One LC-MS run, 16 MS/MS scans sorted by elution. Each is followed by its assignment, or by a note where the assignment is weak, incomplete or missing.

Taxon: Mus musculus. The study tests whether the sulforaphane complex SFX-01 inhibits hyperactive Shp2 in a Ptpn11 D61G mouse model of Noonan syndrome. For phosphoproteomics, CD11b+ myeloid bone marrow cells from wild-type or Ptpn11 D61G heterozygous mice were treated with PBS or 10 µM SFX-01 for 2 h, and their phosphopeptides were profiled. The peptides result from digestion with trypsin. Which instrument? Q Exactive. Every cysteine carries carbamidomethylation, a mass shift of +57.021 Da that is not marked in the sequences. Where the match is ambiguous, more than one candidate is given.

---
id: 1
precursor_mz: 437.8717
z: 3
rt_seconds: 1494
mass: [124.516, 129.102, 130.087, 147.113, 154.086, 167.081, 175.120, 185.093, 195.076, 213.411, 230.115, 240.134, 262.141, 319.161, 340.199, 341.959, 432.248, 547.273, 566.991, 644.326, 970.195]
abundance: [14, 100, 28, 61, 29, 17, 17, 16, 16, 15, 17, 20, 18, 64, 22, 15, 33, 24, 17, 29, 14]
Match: KQTQT[Phospho]PDLGDK at M+1
Match confidence: 80%
Runners-up: KQT[Phospho]QTPDLGDK at M+1 (20%)
Marked peaks (first sequence): y1-H2O+ (129.102), y1-NH3+ (130.087), y1+ (147.113), internal QT (230.115), b2-NH3+ (240.134), y2+ (262.141), y3+ (319.161), b3-H2O+ (340.199), y4+ (432.248), y5+ (547.273), y6+ (644.326)

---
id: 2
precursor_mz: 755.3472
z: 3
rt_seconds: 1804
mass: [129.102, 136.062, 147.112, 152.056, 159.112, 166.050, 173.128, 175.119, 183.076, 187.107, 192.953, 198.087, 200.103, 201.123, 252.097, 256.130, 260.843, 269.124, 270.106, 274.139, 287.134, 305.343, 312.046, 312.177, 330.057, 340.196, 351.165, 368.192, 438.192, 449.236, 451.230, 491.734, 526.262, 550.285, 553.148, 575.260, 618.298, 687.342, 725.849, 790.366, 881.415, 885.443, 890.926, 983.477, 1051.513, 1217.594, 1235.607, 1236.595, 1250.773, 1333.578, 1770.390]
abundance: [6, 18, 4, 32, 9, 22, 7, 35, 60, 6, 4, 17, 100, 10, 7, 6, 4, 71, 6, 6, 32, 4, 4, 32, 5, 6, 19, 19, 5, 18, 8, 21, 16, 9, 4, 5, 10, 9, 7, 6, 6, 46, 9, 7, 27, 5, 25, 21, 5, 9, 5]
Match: AQSVSLEGSAPSPS[Phospho]PTHTHHR at M+1
Match confidence: 99%
Marked peaks: internal SV-CO (159.112), internal SL-CO (173.128), y1+ (175.119), b2-NH3+ (183.076), internal SV (187.107), b2+ (200.103), internal SL (201.123), internal SAP (256.130), b3-H2O+ (269.124), b3-NH3+ (270.106), internal SVS (274.139), b3+ (287.134), y2+ (312.177), b4-H2O+ (368.192), y3+ (449.236), y9-H3PO4++ (526.262), y4+ (550.285), y11-H3PO4++ (618.298), y5+ (687.342), y14-H3PO4++ (725.849), y15-H3PO4++ (790.366), y7+ (885.443), y19-H3PO4++ (983.477), y9-H3PO4+ (1051.513), y11-H3PO4+ (1235.607), y11+ (1333.578)

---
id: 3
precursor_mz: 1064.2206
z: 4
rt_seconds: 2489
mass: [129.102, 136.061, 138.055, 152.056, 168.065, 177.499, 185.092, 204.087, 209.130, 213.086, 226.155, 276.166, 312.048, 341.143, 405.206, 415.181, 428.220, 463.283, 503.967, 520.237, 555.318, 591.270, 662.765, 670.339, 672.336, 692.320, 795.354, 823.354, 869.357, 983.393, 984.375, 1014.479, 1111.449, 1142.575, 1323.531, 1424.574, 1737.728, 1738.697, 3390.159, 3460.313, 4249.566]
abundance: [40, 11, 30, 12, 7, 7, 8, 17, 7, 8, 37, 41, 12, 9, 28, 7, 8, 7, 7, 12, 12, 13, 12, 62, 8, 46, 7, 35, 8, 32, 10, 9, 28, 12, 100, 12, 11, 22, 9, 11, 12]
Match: KPSELN[Deamidated]GEAS[Phospho]KSQEMVHLVNKEPSETPDQCMTADETR
Match confidence: 90%
Marked peaks: internal PS (185.092), b2-NH3+ (209.130), internal PD (213.086), b2+ (226.155), y2+ (276.166), internal PDQ (341.143), y3+ (405.206), internal ELN[Deamidated]G (415.181), y4+ (520.237), b5+ (555.318), y5+ (591.270), b6+ (670.339), y6+ (692.320), y7+ (823.354), y15++ (869.357), y8+ (983.393), y9+ (1111.449), y11+ (1323.531), y12+ (1424.574)

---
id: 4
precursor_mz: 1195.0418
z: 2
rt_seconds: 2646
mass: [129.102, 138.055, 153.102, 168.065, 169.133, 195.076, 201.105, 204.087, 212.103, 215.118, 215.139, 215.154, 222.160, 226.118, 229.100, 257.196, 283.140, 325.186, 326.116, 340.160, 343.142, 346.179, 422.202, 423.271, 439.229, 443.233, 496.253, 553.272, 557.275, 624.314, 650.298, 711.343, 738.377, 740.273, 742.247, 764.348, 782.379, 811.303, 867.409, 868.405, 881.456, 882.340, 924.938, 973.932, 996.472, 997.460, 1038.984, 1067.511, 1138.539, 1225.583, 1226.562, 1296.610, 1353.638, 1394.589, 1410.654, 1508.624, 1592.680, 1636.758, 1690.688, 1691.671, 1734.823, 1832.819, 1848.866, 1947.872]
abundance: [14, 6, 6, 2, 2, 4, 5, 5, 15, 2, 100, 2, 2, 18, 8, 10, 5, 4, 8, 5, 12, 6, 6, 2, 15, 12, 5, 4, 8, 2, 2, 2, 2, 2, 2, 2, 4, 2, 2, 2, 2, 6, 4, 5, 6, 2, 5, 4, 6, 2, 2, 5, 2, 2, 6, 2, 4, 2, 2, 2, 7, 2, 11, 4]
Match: KKPS[Phospho]EGEEEAASAGGPQVNPMPV
Match confidence: 98%
Marked peaks: internal PM-CO (201.105), internal NP (212.103), y2+ (215.139), internal PQ (226.118), internal PM (229.100), b2+ (257.196), internal GPQ (283.140), internal PQV (325.186), internal GGPQ (340.160), internal NPM (343.142), y3+ (346.179), b4-H3PO4+ (423.271), internal PQVN (439.229), y4+ (443.233), y5+ (557.275), b5+ (650.298), b7-H3PO4+ (738.377), b8-H3PO4+ (867.409), y8+ (881.456), b19-H3PO4++ (924.938), b19++ (973.932), b9-H3PO4+ (996.472), b21-H3PO4++ (1038.984), b10-H3PO4+ (1067.511), b11-H3PO4+ (1138.539), b12-H3PO4+ (1225.583), b13-H3PO4+ (1296.610), b14-H3PO4+ (1353.638), b13+ (1394.589), b15-H3PO4+ (1410.654), b15+ (1508.624), b18-H3PO4+ (1734.823), b18+ (1832.819), b19-H3PO4+ (1848.866)

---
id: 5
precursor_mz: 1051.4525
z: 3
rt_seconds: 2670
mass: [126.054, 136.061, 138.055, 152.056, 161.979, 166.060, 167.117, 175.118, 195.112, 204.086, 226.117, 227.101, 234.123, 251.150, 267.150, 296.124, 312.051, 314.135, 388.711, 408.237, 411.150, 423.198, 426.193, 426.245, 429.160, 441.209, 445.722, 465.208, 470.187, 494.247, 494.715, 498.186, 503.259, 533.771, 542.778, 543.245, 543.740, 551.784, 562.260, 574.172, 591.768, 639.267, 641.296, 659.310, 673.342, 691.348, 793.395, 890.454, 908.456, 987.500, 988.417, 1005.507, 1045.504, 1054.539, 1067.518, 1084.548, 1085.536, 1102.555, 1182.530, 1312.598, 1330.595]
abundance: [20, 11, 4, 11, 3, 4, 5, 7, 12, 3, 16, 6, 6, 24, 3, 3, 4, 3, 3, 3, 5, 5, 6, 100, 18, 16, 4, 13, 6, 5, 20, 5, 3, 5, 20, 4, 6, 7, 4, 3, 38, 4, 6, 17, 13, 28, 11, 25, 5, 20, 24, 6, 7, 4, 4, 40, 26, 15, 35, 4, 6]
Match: IHPQSQPQEDTS[Phospho]PESDIPPPPNSS[Phospho]PPGR at M+1
Match confidence: 55%
Runners-up: IHPQSQPQEDTSPES[Phospho]DIPPPPNSS[Phospho]PPGR at M+1 (10%); IHPQSQPQEDT[Phospho]SPESDIPPPPNSS[Phospho]PPGR at M+1 (10%); IHPQSQPQEDTS[Phospho]PESDIPPPPNS[Phospho]SPPGR at M+1 (5%)
Marked peaks (first sequence): internal PP-CO (167.117), y1+ (175.118), internal PP (195.112), internal PQ (226.117), internal PE (227.101), b2+ (251.150), internal PES-H2O (296.124), internal PES (314.135), y4-H2O+ (408.237), y4+ (426.245), internal PESD (429.160), internal PQSQ (441.209), y9-H3PO4++ (445.722), internal PQED (470.187), y9++ (494.715), internal PPPPN (503.259), y11-H3PO4++ (542.778), y10++ (543.245), y11++ (591.768), b6-H2O+ (673.342), b6+ (691.348), y8-H3PO4+ (793.395), y9-H3PO4+ (890.454), y10-H3PO4+ (987.500), y9+ (988.417), b9+ (1045.504), y11-H3PO4+ (1084.548), y11+ (1182.530), b12-H3PO4+ (1330.595)

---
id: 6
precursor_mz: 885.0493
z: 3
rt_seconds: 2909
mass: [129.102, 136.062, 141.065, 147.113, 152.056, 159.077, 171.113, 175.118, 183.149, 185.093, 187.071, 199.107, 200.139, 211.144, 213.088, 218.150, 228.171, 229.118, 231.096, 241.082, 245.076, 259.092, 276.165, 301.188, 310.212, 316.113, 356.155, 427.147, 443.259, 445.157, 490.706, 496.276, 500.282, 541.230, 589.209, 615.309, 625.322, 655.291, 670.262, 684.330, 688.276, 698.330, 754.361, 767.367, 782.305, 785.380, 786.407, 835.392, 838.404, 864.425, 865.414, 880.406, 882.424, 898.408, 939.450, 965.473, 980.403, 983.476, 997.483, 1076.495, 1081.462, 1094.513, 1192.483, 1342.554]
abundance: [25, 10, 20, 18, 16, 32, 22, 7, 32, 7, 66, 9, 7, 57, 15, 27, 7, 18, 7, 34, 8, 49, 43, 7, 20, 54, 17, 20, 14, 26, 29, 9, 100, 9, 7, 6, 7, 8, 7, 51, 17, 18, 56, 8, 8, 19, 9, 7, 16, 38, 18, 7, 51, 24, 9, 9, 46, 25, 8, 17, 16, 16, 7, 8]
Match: GEEEPLVGSEDEAVETPTS[Phospho]DGPQAK at M+2
Match confidence: 98%
Marked peaks: y1-H2O+ (129.102), y1+ (147.113), a2+ (159.077), internal AV (171.113), internal PL-CO (183.149), b2+ (187.071), internal TP (199.107), y2-H2O+ (200.139), internal PL (211.144), internal ET-H2O (213.088), y2+ (218.150), internal VE (229.118), internal ET (231.096), internal EE-H2O (241.082), internal ED (245.076), internal EE (259.092), internal PLV (310.212), b3+ (316.113), b4-H2O+ (427.147), y4+ (443.259), b4+ (445.157), y9++ (490.706), y5+ (500.282), y10++ (541.230), y6+ (615.309), b6+ (655.291), y7-H3PO4+ (684.330), b7+ (754.361), y7+ (782.305), y8-H3PO4+ (785.380), b9-H2O+ (880.406), y9-H3PO4+ (882.424), b9+ (898.408), y9+ (980.403), y10-H3PO4+ (983.476), y10+ (1081.462), y11-H2O+ (1192.483), b13+ (1342.554)

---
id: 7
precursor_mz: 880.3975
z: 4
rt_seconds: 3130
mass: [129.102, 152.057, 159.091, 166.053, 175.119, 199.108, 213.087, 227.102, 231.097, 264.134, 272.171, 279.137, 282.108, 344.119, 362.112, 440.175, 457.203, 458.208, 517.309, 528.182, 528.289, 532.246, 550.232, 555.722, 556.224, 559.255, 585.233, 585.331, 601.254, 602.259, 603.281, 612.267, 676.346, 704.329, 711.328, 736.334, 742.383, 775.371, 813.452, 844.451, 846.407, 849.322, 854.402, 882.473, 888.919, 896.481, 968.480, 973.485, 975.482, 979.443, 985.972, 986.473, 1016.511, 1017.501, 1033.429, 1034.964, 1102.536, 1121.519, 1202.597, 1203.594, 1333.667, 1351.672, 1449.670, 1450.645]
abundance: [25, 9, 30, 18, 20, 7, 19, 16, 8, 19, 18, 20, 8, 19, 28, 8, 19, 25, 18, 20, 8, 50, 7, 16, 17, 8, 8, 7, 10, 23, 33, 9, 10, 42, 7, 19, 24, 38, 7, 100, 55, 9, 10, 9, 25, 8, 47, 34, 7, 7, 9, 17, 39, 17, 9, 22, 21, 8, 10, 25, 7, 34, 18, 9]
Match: KKGDGVLDS[Phospho]PDSGLPPS[Phospho]PSPSHWGLAATAGGGGER at M+1
Match confidence: 55%
Runners-up: KKGDGVLDS[Phospho]PDSGLPPSPS[Phospho]PSHWGLAATAGGGGER at M+1 (15%); KKGDGVLDSPDS[Phospho]GLPPS[Phospho]PSPSHWGLAATAGGGGER at M+1 (5%); KKGDGVLDS[Phospho]PDSGLPPSPSPS[Phospho]HWGLAATAGGGGER at M+1 (5%)
Marked peaks (first sequence): b2++ (129.102), imm(W) (159.091), y1+ (175.119), internal PD (213.087), internal PPS[Phospho] (362.112), y5-NH3+ (458.208), y6+ (532.246), b6+ (585.331), y7+ (603.281), b14-H3PO4++ (676.346), y8+ (704.329), y9+ (775.371), b8+ (813.452), y10+ (846.407), y18++ (854.402), b9-H3PO4+ (882.473), y19-H3PO4++ (888.919), y21-H3PO4++ (985.972), y21-H3PO4++ 13C (986.473), y12+ (1016.511), y21++ (1034.964), y13+ (1202.597), y13+ 13C (1203.594), b14-H3PO4+ (1351.672), b14+ (1449.670)

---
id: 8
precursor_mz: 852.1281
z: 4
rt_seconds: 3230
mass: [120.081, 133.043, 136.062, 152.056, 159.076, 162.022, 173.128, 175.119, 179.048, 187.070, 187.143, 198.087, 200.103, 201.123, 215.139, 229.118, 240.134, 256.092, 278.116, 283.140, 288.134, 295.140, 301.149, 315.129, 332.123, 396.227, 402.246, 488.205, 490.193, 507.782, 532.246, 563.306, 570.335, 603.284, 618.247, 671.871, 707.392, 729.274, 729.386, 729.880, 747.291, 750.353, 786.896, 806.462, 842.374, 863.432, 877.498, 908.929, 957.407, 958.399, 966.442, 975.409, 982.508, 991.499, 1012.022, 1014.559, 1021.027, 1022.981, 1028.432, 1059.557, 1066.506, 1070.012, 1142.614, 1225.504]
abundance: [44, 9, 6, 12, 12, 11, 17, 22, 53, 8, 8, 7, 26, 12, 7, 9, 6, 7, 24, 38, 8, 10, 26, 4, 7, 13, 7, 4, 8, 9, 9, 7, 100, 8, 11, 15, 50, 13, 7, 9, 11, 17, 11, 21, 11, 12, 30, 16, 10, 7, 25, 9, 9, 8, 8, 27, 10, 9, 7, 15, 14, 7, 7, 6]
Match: GTFS[Phospho]DQELDAQSLDDEDDSLQHAVHPALNR at M+2
Match confidence: 90%
Runners-up: GT[Phospho]FSDQELDAQSLDDEDDSLQHAVHPALNR at M+2 (5%)
Marked peaks (first sequence): imm(F) (120.081), b2+ (159.076), internal SL-CO (173.128), y1+ (175.119), internal DA (187.070), internal AQ (200.103), internal SL (201.123), internal LD (229.118), b3-H2O+ (288.134), internal DAQ (315.129), y3+ (402.246), b5-H3PO4+ (490.193), y9++ (507.782), y5+ (570.335), b6-H3PO4+ (618.247), y12++ (671.871), y6+ (707.392), y13++ (729.386), b7-H3PO4+ (747.291), y14++ (786.896), y7+ (806.462), y8+ (877.498), y16++ (908.929), y17++ (966.442), b9-H3PO4+ (975.409), y9+ (1014.559), y18++ (1022.981), y19++ (1066.506), y10+ (1142.614)

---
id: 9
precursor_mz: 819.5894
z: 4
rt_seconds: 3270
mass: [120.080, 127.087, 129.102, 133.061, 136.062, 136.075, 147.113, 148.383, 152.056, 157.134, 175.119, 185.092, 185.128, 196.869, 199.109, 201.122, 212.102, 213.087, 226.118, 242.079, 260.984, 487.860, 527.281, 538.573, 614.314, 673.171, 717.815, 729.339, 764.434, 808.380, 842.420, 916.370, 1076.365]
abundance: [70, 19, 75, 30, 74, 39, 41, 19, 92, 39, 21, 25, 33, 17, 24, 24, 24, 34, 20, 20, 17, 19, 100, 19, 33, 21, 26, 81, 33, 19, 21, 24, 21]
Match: ALSEEMGDTLEEGSAS[Phospho]PTSPDCSLDSPGPEK at M+2
Match confidence: 20%
Runners-up: ALSEEMGDTLEEGSASPTS[Phospho]PDCSLDSPGPEK at M+2 (15%); ALS[Phospho]EEMGDTLEEGSASPTSPDCSLDSPGPEK at M+2 (10%); ALSEEMGDTLEEGS[Phospho]ASPTSPDCSLDSPGPEK at M+2 (5%)
Marked peaks (first sequence): y1-H2O+ (129.102), y1+ (147.113), a2+ (157.134), b2+ (185.128), y5+ (527.281), y6+ (614.314), y7+ (729.339), y8+ (842.420), b9-H2O+ (916.370)

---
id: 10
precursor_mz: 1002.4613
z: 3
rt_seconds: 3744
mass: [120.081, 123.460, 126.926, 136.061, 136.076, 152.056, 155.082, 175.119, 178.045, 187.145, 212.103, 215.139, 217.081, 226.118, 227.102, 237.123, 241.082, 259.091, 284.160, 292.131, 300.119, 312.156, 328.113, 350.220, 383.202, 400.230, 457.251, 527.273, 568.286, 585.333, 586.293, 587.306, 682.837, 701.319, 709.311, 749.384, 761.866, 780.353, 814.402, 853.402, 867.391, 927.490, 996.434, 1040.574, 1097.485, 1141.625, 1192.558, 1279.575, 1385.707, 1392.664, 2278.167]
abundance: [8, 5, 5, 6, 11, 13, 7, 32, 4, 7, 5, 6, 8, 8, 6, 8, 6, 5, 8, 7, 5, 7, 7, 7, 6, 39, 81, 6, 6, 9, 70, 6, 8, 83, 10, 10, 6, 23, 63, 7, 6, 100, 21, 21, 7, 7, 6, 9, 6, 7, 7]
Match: VLHDEDASETLS[Phospho]LEEDTILLDEGPQR at M+1
Match confidence: 85%
Runners-up: VLHDEDASET[Phospho]LSLEEDTILLDEGPQR at M+1 (10%)
Marked peaks (first sequence): internal GP (155.082), y1+ (175.119), internal TL-CO (187.145), internal TL (215.139), internal SE (217.081), internal PQ (226.118), internal EE-H2O (241.082), internal EE (259.091), b3+ (350.220), y3-NH3+ (383.202), y3+ (400.230), y4+ (457.251), y5-H2O+ (568.286), y5+ (586.293), y6+ (701.319), b6+ (709.311), b7+ (780.353), y7+ (814.402), b8+ (867.391), y8+ (927.490), b9+ (996.434), y9+ (1040.574), b10+ (1097.485), y10+ (1141.625), b11-H2O+ (1192.558), b12-H3PO4+ (1279.575), y12+ (1385.707), b13-H3PO4+ (1392.664)

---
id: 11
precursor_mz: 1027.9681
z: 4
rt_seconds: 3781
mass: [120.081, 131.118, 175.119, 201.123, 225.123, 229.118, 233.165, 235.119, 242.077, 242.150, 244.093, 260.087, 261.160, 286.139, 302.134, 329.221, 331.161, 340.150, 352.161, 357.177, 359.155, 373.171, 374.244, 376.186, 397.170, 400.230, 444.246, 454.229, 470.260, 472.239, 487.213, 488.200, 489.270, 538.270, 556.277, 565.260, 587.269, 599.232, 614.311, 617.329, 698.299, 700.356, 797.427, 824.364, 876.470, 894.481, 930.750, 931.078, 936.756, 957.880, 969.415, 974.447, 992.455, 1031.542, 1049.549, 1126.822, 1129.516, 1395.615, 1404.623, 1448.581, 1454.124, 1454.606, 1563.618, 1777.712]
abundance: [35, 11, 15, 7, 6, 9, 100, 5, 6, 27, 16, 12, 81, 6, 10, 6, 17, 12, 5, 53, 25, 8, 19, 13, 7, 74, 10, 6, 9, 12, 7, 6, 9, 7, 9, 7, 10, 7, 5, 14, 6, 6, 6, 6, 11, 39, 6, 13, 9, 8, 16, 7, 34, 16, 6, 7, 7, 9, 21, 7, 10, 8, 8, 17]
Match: FILQDLGSDVIPEDDEERGELYDDVDHPAAVSS[Phospho]PQR at M+2
Match confidence: 65%
Runners-up: FILQDLGSDVIPEDDEERGELYDDVDHPAAVS[Phospho]SPQR at M+2 (25%)
Marked peaks (first sequence): imm(F) (120.081), y1+ (175.119), internal DL-CO (201.123), internal DL (229.118), a2+ (233.165), internal HP (235.119), internal GSD-H2O (242.077), internal LQ (242.150), internal QD (244.093), internal GSD (260.087), b2+ (261.160), internal DLG (286.139), internal SDV (302.134), internal VDH (352.161), internal LQD (357.177), internal GSDV (359.155), internal DLGS (373.171), b3+ (374.244), y3+ (400.230), internal ILQD (470.260), y10++ (565.260), b5+ (617.329), y8-H3PO4+ (797.427), y7+ (824.364), y9-H3PO4+ (894.481), y25+++ (969.415), y9-H2O+ (974.447), y9+ (992.455), y10-H3PO4+ (1031.542), y10+ (1129.516), y25-H3PO4++ (1404.623)

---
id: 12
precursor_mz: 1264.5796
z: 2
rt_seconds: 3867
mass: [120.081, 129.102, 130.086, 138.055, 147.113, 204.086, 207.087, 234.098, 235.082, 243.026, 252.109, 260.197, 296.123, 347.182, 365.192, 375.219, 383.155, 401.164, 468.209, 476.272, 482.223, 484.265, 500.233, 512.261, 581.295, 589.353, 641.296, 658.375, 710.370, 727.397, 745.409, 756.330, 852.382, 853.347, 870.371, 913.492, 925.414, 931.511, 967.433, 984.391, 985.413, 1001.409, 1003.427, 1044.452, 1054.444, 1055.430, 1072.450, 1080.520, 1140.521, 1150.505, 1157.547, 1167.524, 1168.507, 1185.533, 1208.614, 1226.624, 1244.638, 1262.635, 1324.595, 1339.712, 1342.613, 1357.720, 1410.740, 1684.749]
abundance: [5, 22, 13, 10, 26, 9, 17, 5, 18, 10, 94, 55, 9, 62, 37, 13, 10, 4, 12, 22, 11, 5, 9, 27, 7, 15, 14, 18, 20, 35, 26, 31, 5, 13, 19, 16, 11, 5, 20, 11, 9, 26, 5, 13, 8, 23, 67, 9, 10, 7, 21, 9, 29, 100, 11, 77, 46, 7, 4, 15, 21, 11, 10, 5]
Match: HNLFEDNMALPSESVSS[Phospho]LTDLK at M+1
Match confidence: 90%
Runners-up: HNLFEDNMALPSESVS[Phospho]SLTDLK at M+1 (5%)
Marked peaks (first sequence): imm(F) (120.081), y1-H2O+ (129.102), y1-NH3+ (130.086), y1+ (147.113), b2-H2O+ (234.098), b2-NH3+ (235.082), b2+ (252.109), y2+ (260.197), b3-H2O+ (347.182), b3+ (365.192), y3+ (375.219), internal PSES (401.164), y4+ (476.272), a4+ (484.265), internal PSESV (500.233), b4+ (512.261), y5+ (589.353), b5+ (641.296), y6-H3PO4+ (658.375), y7-H3PO4+ (745.409), b6+ (756.330), b7-NH3+ (853.347), b7+ (870.371), y8-NH3+ (925.414), y9-H3PO4+ (931.511), b8-NH3+ (984.391), b8+ (1001.409), a9+ (1044.452), b9-H2O+ (1054.444), b9-NH3+ (1055.430), b9+ (1072.450), y10-H2O+ (1140.521), b10-H2O+ (1167.524), b10-NH3+ (1168.507), b10+ (1185.533), y12-H3PO4+ (1244.638), y12-H2O+ (1324.595), y12+ (1342.613), y13-H3PO4+ (1357.720), b15+ (1684.749)

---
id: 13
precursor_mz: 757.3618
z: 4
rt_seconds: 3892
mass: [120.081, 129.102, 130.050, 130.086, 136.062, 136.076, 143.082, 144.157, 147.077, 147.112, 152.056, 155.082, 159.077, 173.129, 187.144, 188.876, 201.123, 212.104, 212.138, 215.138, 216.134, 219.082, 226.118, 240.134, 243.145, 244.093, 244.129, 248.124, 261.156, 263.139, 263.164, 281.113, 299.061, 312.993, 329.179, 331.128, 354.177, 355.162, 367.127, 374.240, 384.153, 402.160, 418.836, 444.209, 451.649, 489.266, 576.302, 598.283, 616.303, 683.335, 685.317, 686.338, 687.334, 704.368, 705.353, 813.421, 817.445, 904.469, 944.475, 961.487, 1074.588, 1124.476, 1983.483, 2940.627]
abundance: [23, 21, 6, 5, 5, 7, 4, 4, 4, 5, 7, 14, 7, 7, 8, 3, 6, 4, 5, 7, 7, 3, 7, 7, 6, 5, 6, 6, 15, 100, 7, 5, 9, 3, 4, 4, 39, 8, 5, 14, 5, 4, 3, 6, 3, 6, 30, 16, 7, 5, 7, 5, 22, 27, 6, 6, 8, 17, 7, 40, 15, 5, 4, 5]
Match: TGSSS[Phospho]PPGGLSKPGSQLDSMLGSLQSDLNK at M+1
Match confidence: 45%
Runners-up: TGSS[Phospho]SPPGGLSKPGSQLDSMLGSLQSDLNK at M+1 (15%); TGS[Phospho]SSPPGGLSKPGSQLDSMLGSLQSDLNK at M+1 (10%); TGSSSPPGGLS[Phospho]KPGSQLDSMLGSLQSDLNK at M+1 (10%)
Marked peaks (first sequence): y1-H2O+ (129.102), y1-NH3+ (130.086), y1+ (147.112), b2+ (159.077), internal PGG (212.104), y2-H2O+ (243.145), y2-NH3+ (244.129), y2+ (261.156), internal QSD (331.128), y3+ (374.240), b5-H3PO4+ (402.160), internal SQLD (444.209), y4+ (489.266), y5+ (576.302), internal PGSQLD (598.283), y6-H2O+ (686.338), y6-NH3+ (687.334), y6+ (704.368), y7+ (817.445), y8+ (904.469), y9-NH3+ (944.475), y9+ (961.487), y10+ (1074.588)

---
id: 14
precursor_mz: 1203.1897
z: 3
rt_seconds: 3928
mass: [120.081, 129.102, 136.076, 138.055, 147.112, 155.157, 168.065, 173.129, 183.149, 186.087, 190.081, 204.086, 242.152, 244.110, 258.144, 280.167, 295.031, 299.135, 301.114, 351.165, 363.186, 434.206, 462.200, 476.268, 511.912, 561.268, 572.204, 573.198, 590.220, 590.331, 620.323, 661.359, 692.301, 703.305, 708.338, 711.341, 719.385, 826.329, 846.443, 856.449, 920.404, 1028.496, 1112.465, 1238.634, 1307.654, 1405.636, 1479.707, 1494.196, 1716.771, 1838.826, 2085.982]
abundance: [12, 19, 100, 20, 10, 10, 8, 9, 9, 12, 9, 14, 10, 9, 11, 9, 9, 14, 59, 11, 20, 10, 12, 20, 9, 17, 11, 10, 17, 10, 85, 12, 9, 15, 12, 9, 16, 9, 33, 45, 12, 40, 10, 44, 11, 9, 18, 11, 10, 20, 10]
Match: GSYNGQIGWFPSNYVTEEGDS[Phospho]PLGDHVGSLSEK at M+1
Match confidence: 70%
Runners-up: GS[Phospho]YN[Deamidated]GQIGWFPSNYVTEEGDSPLGDHVGSLSEK (15%)
Marked peaks (first sequence): imm(F) (120.081), y1-H2O+ (129.102), imm(Y) (136.076), y1+ (147.112), internal GQ (186.087), y2-H2O+ (258.144), internal PSN (299.135), y3+ (363.186), internal PSNY (462.200), y4+ (476.268), internal PSNYV (561.268), b6-NH3+ (590.220), y6+ (620.323), b7-NH3+ (703.305), y7+ (719.385), y8+ (856.449), y10+ (1028.496), y12+ (1238.634), y13-H3PO4+ (1307.654), y13+ (1405.636), y15-H3PO4+ (1479.707), y18-H3PO4+ (1838.826)

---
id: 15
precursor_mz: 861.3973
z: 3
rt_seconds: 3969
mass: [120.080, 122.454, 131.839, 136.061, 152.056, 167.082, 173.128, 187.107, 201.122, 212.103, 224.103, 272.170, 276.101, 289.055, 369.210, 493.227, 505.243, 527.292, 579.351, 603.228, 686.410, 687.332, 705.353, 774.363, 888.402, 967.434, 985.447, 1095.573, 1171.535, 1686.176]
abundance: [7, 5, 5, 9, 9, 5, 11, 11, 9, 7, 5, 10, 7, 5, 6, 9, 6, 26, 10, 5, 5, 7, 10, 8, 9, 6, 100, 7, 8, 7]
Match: SLVS[Phospho]PIPS[Phospho]PTGTISVPNSCPASPR at M+1
Match confidence: 65%
Runners-up: SLVS[Phospho]PIPSPTGT[Phospho]ISVPNSCPASPR at M+1 (5%); SLVS[Phospho]PIPSPT[Phospho]GTISVPNSCPASPR at M+1 (5%); SLVS[Phospho]PIPSPTGTIS[Phospho]VPNSCPASPR at M+1 (5%)
Marked peaks (first sequence): a2+ (173.128), internal SV (187.107), b2+ (201.122), internal PN (212.103), y2+ (272.170), b4-H3PO4+ (369.210), y9++ (493.227), y5+ (527.292), b6-H3PO4+ (579.351), y7+ (774.363), y8+ (888.402), y9-H2O+ (967.434), y9+ (985.447), y11+ (1171.535)

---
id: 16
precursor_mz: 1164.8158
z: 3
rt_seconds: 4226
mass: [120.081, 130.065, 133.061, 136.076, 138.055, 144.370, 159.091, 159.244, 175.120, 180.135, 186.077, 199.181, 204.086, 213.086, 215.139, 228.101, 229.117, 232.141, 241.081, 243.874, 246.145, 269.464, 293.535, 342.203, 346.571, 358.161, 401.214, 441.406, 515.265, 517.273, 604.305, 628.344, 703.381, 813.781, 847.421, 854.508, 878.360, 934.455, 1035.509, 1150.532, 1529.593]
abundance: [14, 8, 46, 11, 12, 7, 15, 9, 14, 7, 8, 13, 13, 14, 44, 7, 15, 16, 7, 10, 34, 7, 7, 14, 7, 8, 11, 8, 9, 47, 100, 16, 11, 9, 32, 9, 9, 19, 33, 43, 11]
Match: LLDMSS[Phospho]SQQDLSSWSS[Phospho]ADELDTSGSVSPTSGR at M+2
Match confidence: 5%
Runners-up: LLDMS[Phospho]SSQQDLSSWSS[Phospho]ADELDTSGSVSPTSGR at M+2 (5%); LLDMSSS[Phospho]QQDLSSWSS[Phospho]ADELDTSGSVSPTSGR at M+2 (5%); LLDMSS[Phospho]SQQDLSSWS[Phospho]SADELDTSGSVSPTSGR at M+2 (5%)
Marked peaks (first sequence): imm(W) (159.091), y1+ (175.120), a2+ (199.181), internal LD (229.117), y2+ (232.141), b3+ (342.203), internal DEL (358.161), y5+ (517.273), y6+ (604.305), y7+ (703.381), y9+ (847.421), y10+ (934.455), y11+ (1035.509), y12+ (1150.532)